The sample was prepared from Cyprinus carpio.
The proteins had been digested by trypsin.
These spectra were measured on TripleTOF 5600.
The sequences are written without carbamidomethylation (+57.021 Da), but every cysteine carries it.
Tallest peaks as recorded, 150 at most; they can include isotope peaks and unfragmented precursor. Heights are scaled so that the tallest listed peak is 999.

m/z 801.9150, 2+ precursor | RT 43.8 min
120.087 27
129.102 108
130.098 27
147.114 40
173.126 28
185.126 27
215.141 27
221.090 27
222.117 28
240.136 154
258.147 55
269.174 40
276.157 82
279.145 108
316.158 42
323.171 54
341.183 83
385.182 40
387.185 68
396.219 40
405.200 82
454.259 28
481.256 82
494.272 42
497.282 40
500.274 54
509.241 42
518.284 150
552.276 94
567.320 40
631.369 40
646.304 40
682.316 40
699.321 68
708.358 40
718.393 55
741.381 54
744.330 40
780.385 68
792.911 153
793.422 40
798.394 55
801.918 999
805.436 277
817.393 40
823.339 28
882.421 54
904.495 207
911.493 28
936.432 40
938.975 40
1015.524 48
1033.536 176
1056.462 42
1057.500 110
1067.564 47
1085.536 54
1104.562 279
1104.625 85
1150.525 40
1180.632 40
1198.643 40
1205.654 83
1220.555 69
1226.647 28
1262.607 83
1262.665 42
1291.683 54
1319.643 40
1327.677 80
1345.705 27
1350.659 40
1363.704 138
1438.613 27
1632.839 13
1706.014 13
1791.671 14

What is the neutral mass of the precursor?
1601.815 Da, obtained as 2 × (m/z − 1.00728).

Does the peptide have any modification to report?
No modifications to list.

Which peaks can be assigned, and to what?
  147.114 y_1 +K
  276.157 y_2 +E
  405.200 y_3 +E
  518.284 y_4 +I
  1345.705 y_11
  258.147 b_2 +EK
  387.185 b_3 +E
  1085.536 b_9
  1198.643 b_10 +I
  1327.677 b_11 +E
  129.102 y_1-H2O
  500.274 y_4-H2O
  240.136 b_2-H2O
  497.282 b_4-H2O
  1180.632 b_10-H2O
  792.911 parent-H2O++
  801.918 parent++

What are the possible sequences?
1. EKEKEVLNDIEEK 99%

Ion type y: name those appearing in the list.
y1, y2, y3, y4 and y11.